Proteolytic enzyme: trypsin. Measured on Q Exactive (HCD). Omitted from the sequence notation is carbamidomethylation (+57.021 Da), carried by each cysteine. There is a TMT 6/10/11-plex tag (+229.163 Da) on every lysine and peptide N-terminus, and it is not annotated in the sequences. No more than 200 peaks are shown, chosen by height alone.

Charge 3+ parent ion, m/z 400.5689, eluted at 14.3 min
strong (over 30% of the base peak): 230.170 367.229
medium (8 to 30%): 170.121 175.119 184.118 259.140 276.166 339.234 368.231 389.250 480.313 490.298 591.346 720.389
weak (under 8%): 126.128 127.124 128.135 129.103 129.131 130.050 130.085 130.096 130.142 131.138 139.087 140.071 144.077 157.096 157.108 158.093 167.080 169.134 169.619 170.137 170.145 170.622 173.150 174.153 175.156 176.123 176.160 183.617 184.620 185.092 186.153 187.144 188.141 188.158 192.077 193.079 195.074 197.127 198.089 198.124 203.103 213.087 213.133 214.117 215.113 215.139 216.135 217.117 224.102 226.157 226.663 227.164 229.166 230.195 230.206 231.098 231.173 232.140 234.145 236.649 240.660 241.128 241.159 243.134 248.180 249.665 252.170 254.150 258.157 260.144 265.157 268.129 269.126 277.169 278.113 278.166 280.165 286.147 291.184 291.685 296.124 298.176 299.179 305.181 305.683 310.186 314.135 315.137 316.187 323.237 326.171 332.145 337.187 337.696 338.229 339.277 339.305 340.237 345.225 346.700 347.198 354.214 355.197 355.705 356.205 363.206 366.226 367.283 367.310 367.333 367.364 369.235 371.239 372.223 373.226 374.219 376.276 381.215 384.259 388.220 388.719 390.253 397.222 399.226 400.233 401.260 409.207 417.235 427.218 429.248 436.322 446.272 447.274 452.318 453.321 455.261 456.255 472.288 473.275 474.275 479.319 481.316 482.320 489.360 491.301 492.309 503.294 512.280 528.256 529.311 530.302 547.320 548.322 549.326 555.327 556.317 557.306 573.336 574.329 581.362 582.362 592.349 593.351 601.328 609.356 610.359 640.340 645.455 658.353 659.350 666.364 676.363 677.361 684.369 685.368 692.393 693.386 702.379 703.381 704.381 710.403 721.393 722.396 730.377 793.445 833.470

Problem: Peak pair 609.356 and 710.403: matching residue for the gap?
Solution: The residue mass of threonine (T) is 101.048, which matches the gap of 101.047.

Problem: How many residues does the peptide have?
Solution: It contains 8 residues.

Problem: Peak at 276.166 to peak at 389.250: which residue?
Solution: The separation is 113.084, consistent with leucine or isoleucine (L/I) at residue mass 113.084.

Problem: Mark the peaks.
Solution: y1 175.12; y2 276.17; y3 389.25; y4 490.30; y5 591.35; y6 720.39; y7 833.47; b1 367.23; b1(2+) 184.12; b2 480.31; b2(2+) 240.66; b3 609.36; b3(2+) 305.18; b4 710.40; b4(2+) 355.71; y1-18 157.11; y1-17 158.09; y2-18 258.16; y2-17 259.14; y3-18 371.24; y3-17 372.22; y4-18 472.29; y4-17 473.28; y4-18(2+) 236.65; y5-18 573.34; y6-18 702.38; b4-18 692.39; b4-18(2+) 346.70; b5-18 793.45; b5-18(2+) 397.22; a1 339.23; a2 452.32; a3 581.36; TT-18 internal 185.09; TL-28 internal 187.14; TL-18 internal 197.13; TT internal 203.10; ET-18 internal 213.09; TL internal 215.14; ET internal 231.10; IE internal 243.13; TTL-18 internal 298.18; ETT-18 internal 314.14; TTL internal 316.19; ETT internal 332.15; TTLT internal 417.24; cleaved tag 230.17; reporter ion 126.13; reporter ion 127.12; reporter ion 128.14; reporter ion 129.13; reporter ion 130.14; reporter ion 131.14; y1 M+1 176.12; b1(2+) M+1 184.62; b2(2+) M+1 241.16; y2-17 M+1 260.14; y2 M+1 277.17; TTL-18 internal M+1 299.18; b3(2+) M+1 305.68; ETT-18 internal M+1 315.14; a1 M+1 340.24; b4-18(2+) M+1 347.20; b4(2+) M+1 356.21; y3-17 M+1 373.23; y3 M+1 390.25; a2 M+1 453.32; y4-17 M+1 474.28; b2 M+1 481.32; b2 M+2 482.32; y4 M+1 491.30; y4 M+2 492.31; a3 M+1 582.36; y5 M+1 592.35; y5 M+2 593.35; b3 M+1 610.36; y6-18 M+1 703.38; y6-18 M+2 704.38; y6 M+1 721.39; y6 M+2 722.40

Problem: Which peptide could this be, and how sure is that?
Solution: HIETTLTR (99%)

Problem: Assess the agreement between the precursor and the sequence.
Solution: -2.0 ppm, based on a calculated m/z of 400.5697.